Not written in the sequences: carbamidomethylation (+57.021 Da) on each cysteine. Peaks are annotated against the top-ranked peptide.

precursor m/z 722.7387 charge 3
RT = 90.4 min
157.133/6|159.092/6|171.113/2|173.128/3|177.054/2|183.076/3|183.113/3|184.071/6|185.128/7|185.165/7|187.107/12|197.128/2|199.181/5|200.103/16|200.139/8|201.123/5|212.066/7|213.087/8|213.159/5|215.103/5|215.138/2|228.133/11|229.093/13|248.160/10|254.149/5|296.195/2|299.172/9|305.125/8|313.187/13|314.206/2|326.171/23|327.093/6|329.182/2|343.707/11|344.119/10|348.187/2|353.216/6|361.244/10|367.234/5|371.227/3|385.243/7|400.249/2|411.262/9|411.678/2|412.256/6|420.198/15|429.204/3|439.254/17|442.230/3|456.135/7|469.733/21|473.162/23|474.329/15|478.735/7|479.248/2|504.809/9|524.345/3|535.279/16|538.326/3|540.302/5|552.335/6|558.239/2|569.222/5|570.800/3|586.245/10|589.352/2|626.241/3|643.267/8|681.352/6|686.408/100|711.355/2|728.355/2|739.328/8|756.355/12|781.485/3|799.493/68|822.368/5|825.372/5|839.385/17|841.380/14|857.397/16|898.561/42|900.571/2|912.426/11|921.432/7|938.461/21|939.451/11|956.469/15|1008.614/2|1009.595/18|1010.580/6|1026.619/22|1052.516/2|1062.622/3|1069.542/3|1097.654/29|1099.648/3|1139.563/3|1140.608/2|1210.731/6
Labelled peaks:
mz,ion
248.160,y2
361.244,y3
474.329,y4
589.352,y5
686.408,y6
343.707,y6²⁺
799.493,y7
400.249,y7²⁺
898.561,y8
1026.619,y9
1097.654,y10
1210.731,y11
229.093,b2
344.119,b3
473.162,b4
586.245,b5
643.267,b6
756.355,b7
857.397,b8
956.469,b9
1069.542,b10
781.485,y7-H2O
1008.614,y9-H2O
1009.595,y9-NH3
504.809,y9-H2O²⁺
212.066,b2-NH3
327.093,b3-NH3
456.135,b4-NH3
569.222,b5-NH3
626.241,b6-NH3
739.328,b7-NH3
839.385,b8-H2O
938.461,b9-H2O
939.451,b9-NH3
1052.516,b10-NH3
728.355,a7
157.133,int. LA-CO
171.113,int. IG
173.128,int. TV-CO
183.113,int. TV-H2O
185.128,int. LA
185.165,int. VL-CO
197.128,int. IT-H2O
200.103,int. AQ
200.139,int. QV-CO
201.123,int. TV
213.087,int. PD
213.159,int. VL
215.138,int. IT
228.133,int. QV
296.195,int. ITV-H2O
299.172,int. AQV
313.187,int. LAQ
314.206,int. ITV
326.171,int. LPD
371.227,int. GITV
385.243,int. IGIT
412.256,int. VLAQ
439.254,int. LPDL
540.302,int. PDLIT
Match: NNDEIGITVLAQVLPDLITK (confidence 0.99)
Mods: none
Chemical formula: C96H164N24O32
Theoretical neutral mass: 2165.1943 Da
Explained intensity: 76%
Bond coverage: 17 of 19
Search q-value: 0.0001
Protein: Phospholipase A-2-activating protein (PSYICH_LOCUS15306, A0A9P0DDT2)

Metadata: The sample was taken from Psylliodes chrysocephalus. The protease used was trypsin. MS/MS on Q Exactive, fragmentation by HCD.